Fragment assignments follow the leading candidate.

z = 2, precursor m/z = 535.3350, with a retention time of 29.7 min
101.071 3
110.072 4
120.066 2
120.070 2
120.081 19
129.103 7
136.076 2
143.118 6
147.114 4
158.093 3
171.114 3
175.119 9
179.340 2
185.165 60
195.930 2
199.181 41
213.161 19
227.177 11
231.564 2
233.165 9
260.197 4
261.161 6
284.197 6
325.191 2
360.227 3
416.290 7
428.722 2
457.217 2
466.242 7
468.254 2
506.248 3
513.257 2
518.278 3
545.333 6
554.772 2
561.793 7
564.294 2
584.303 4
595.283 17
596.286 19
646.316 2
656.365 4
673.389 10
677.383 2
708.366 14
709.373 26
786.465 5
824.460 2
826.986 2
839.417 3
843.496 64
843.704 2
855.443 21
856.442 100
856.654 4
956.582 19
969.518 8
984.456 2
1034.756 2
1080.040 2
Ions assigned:
147.114: y1
260.197: y2
416.290: y4
545.333: y5
673.389: y6
786.465: y7
843.496: y8
956.582: y9
227.177: b2
284.197: b3
129.103: y1-H2O
656.365: y6-NH3
199.181: a2
101.071: imm(Q)
Best match: ILGLQEGVLK
ID confidence: 99%
Alternative assignments: none in contention
Modifications: none | Calculated mass: 1068.6543 Da | Precursor error: +1.1 ppm | Intensity explained: 31% | Bonds covered: 8 of 9 | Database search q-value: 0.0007 | Source protein: Dihydroorotase (pyrC, A0A1M6BSX6) | Residues: 362-371 | Precursor neutral mass: 1068.655 Da | Order not shown by the fragments: G7-V8

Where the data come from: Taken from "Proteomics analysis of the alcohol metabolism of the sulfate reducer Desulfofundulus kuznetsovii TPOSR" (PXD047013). Sampled organism(s): Desulfofundulus sp. TPOSR. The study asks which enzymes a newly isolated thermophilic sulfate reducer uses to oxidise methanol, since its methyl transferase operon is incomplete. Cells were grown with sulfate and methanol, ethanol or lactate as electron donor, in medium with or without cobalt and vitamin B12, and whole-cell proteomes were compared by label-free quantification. Sample conditions: strain: TPOSR (DSM 110707); genome: GCF_011393055.1; material: cells; treatment: lactate (20 mM) as electron donor; time: mid-exponential phase. Digestion of the proteins employed trypsin. Spectra were recorded on Orbitrap Exploris 480 using HCD fragmentation.